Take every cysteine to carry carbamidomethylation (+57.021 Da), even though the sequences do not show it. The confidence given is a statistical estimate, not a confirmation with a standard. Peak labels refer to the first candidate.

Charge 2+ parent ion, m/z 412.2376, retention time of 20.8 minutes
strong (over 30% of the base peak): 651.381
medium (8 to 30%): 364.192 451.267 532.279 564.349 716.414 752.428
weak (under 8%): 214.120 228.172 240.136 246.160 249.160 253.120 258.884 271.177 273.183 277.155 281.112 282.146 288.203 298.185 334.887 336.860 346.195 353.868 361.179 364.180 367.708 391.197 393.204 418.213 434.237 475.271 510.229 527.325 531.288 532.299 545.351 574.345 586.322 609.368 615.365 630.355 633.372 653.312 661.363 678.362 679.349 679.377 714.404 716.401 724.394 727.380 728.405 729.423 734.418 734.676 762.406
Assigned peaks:
  288.20 y_2
  451.27 y_3
  564.35 y_4
  651.38 y_5
  752.43 y_6
  271.18 y_2-NH3
  434.24 y_3-NH3
  633.37 y_5-H2O
  734.42 y_6-H2O
  367.71 y_6-H2O++
  249.16 LY-CO internal
  277.16 LY internal
Call: ATSLYIR
Confidence: 0.99
Calculated monoisotopic mass: 822.4600 Da
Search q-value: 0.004
Protein's organism: Caulobacter vibrioides
Peptide ends: one end was not made by the enzyme

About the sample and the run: Material from Caulobacter vibrioides NA1000 was analysed. Sample details: strain: NA1000; medium: PYE. Digestion of the proteins employed trypsin. Instrument for these spectra: timsTOF Pro.